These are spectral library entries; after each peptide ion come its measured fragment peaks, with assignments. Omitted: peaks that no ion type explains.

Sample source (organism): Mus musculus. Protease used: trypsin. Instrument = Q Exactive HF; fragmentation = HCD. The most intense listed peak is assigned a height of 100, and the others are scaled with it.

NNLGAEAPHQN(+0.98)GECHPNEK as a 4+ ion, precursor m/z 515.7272
```text
101.071:51 "Imm-Q"
102.056:25 "Imm-E"
110.072:46 "Imm-H"
129.066:50 "int(GA)"
129.102:20 "y(1)-H2O+"
130.086:15 "y(1)-NH3+"
147.113:20 "y(1)+"
171.113:14 "int(LG)"
173.092:20 "int(AE-CO)"
201.087:20 "int(AE)"
212.067:57 "b(2)-NH3+"
229.093:100 "b(2)+"
235.119:49 "int(PH)"
258.108:32 "int(GAE)"
325.151:18 "b(3)-NH3+"
341.145:12 "int(PNE)"
342.177:24 "b(3)+"
363.176:10 "int(PHQ)"
364.164:15 "y(6)++"
431.848:19 "y(11)+++"
457.198:11 "y(8)++"
464.198:25 "y(12)+++"
478.207:10 "int(PHQN(+0.98))"
487.251:95 "y(4)+"
530.894:10 "y(14)+++"
554.570:13 "y(15)+++"
570.228:21 "y(10)-NH3++"
573.576:11 "y(16)+++"
573.912:14 "y(16)+++ 13C"
647.265:52 "y(11)++"
687.285:15 "y(12)-NH3++"
695.794:81 "y(12)++"
731.312:26 "y(13)++"
786.823:26 "y(14)-H2O++"
795.833:21 "y(14)++"
831.349:9 "y(15)++"
859.863:23 "y(16)++"
913.382:20 "y(8)+"
1028.411:28 "y(9)+"
1156.465:10 "y(10)+"
```
Probability correct: 99%

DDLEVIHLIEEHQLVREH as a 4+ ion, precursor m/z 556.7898
```text
102.055:19 "Imm-E"
110.072:100 "Imm-H"
156.077:25 "y(1)+"
203.066:81 "a(2)+"
231.061:63 "b(2)+"
342.203:25 "int(LEV)"
350.219:21 "int(VIH)"
364.234:18 "int(IHL)"
391.219:14 "y(6)++"
441.219:16 "y(3)+"
459.750:27 "y(7)++"
513.938:66 "y(12)+++"
514.273:79 "y(12)+++ 13C"
524.272:21 "y(8)++"
540.288:34 "y(4)+"
551.628:21 "y(13)+++"
551.967:23 "y(13)+++ 13C"
584.657:22 "y(14)+++"
588.792:21 "y(9)++"
627.674:29 "y(15)+++"
645.332:43 "y(10)++"
653.372:61 "y(5)+"
665.364:27 "y(16)+++"
701.874:69 "y(11)++"
702.378:77 "y(11)++ 13C"
761.887:18 "y(12)-NH3++"
781.431:40 "y(6)+"
826.941:28 "y(13)++"
876.484:18 "y(14)++"
1289.648:16 "y(10)+"
```
Probability correct: 99%